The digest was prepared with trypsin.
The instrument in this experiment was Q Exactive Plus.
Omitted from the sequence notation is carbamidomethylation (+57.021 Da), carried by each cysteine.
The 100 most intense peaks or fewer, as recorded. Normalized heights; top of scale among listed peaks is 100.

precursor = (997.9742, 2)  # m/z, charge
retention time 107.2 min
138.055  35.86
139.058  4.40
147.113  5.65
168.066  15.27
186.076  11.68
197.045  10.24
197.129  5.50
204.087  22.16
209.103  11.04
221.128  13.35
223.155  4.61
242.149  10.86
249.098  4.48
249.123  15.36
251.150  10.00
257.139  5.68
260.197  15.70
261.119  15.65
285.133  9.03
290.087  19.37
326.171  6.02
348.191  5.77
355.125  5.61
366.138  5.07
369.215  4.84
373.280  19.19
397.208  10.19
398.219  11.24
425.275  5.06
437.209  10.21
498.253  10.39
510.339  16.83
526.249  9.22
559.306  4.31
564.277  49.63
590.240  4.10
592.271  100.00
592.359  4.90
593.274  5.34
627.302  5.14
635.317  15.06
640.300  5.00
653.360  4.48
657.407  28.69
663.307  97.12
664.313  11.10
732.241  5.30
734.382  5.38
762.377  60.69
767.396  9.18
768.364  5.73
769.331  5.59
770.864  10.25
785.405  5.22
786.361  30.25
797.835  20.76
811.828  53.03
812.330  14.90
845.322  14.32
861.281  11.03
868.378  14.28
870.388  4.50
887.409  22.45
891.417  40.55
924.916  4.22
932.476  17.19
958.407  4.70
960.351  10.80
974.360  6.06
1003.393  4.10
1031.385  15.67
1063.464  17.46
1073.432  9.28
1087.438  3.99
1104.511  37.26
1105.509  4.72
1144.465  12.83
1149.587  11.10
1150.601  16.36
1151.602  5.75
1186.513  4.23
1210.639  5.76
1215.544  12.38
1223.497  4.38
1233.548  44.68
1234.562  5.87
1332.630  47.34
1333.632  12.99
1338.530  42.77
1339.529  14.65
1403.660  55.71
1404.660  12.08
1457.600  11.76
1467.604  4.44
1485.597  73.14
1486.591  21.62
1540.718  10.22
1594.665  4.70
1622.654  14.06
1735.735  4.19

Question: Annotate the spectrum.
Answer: 147.11 y1, 197.13 a2, 209.10 internal HA, 223.16 internal HI-CO, 251.15 internal HI, 257.14 internal FH-CO, 260.20 y2, 285.13 internal FH, 326.17 b3, 373.28 y3, 398.22 internal FHI, 510.34 y4, 564.28 a5, 592.27 b5, 593.27 b5 iso1, 635.32 a6, 657.41 y5, 663.31 b6, 664.31 b6 iso1, 734.38 a7, 762.38 b7, 770.86 y13^2+, 811.83 b14^2+, 812.33 b14^2+ iso1, 868.38 b15^2+, 891.42 b8, 924.92 b16^2+, 1063.46 b10, 1104.51 y9, 1105.51 y9 iso1, 1215.54 y10-H2O, 1223.50 b11, 1233.55 y10, 1332.63 y11, 1333.63 y11 iso1, 1338.53 b12, 1339.53 b12 iso1, 1403.66 y12, 1404.66 y12 iso1, 1457.60 a13, 1485.60 b13, 1486.59 b13 iso1, 1540.72 y13, 1594.67 a14, 1622.65 b14, 1735.74 b15

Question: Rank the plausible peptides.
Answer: (-17.03)-QLTEHAVEGDCDFHILK 0.90

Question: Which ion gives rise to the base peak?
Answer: The peak at m/z 592.271 comes from b5, that is, the first 5 residues (QLTEH), charge 1+.

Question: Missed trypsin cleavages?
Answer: Zero missed sites.